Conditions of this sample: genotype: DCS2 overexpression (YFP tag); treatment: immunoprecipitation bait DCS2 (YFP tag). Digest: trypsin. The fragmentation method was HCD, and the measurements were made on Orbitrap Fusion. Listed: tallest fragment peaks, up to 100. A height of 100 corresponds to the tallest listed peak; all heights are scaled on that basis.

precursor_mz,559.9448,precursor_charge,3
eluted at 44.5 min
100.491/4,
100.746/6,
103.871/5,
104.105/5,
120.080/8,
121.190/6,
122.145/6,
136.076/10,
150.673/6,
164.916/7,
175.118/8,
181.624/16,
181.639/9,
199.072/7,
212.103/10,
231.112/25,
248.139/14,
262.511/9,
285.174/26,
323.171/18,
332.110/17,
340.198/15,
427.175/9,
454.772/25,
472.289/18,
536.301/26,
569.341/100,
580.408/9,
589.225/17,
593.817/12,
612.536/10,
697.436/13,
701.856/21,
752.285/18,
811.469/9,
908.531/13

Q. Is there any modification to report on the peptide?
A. The answer is no.

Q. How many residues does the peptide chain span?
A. It contains 14 residues.

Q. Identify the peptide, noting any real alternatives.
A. QFSEDYPNKPPTVR
Match probability: 0.99

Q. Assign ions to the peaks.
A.
- immonium F, 120.080
- immonium Y, 136.076
- y1, 175.118
- int(PN), 212.103
- a2, 248.139
- y5(2+), 285.174
- int(SED), 332.110
- int(PNK), 340.198
- y8(2+), 454.772
- y4, 472.289
- y9(2+), 536.301
- y5, 569.341
- b5-18, 589.225
- y10(2+), 593.817
- y6, 697.436
- y12(2+), 701.856
- b6-18, 752.285
- y7, 811.469
- y8, 908.531

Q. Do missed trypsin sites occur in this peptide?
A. No site was missed.

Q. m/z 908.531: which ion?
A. Peak m/z 908.531 -> y8: the last 8 residues (PNKPPTVR), charge 1+.